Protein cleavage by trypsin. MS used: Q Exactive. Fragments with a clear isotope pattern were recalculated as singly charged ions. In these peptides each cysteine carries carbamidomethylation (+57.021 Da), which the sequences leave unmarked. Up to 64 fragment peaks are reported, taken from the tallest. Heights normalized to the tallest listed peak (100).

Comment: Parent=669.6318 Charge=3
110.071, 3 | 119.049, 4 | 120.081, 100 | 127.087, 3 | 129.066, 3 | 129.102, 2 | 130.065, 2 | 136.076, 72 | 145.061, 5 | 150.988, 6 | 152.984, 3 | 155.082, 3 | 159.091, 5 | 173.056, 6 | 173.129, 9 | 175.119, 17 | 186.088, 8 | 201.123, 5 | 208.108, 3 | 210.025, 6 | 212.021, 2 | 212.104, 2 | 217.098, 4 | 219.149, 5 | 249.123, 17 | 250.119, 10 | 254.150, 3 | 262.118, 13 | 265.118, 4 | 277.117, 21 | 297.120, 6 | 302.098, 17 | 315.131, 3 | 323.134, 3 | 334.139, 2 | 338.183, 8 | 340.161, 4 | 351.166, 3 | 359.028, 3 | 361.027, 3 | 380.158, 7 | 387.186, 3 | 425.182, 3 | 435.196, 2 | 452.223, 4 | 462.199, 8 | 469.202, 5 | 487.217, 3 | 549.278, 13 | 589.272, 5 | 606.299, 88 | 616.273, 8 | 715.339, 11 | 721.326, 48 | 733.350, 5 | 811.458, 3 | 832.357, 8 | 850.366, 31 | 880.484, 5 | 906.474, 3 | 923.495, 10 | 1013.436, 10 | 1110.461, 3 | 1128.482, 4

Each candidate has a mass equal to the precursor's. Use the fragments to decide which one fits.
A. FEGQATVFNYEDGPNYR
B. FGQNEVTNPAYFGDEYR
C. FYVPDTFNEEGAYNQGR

FEGQATVFNYEDGPNYR (A).

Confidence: firm, 99%
Labelled peaks: 175.119 (y1) | 338.183 (y2) | 452.223 (y3) | 549.278 (y4) | 606.299 (y5) | 721.326 (y6) | 850.366 (y7) | 1013.436 (y8) | 277.117 (b2) | 334.139 (b3) | 462.199 (b4) | 733.350 (b7) | 435.196 (y3-NH3) | 589.272 (y5-NH3) | 832.357 (y7-H2O) | 616.273 (b6-H2O) | 715.339 (b7-H2O) | 249.123 (a2) | 127.087 (internal GP-CO) | 145.061 (internal DG-CO) | 155.082 (internal GP) | 173.056 (internal DG) | 173.129 (internal TV-CO) | 186.088 (internal GQ) | 201.123 (internal TV) | 212.104 (internal PN) | 262.118 (internal FN) | 297.120 (internal EGQ-H2O) | 302.098 (internal EDG) | 315.131 (internal EGQ) | 425.182 (internal FNY) | 120.081 (imm F) | 136.076 (imm Y)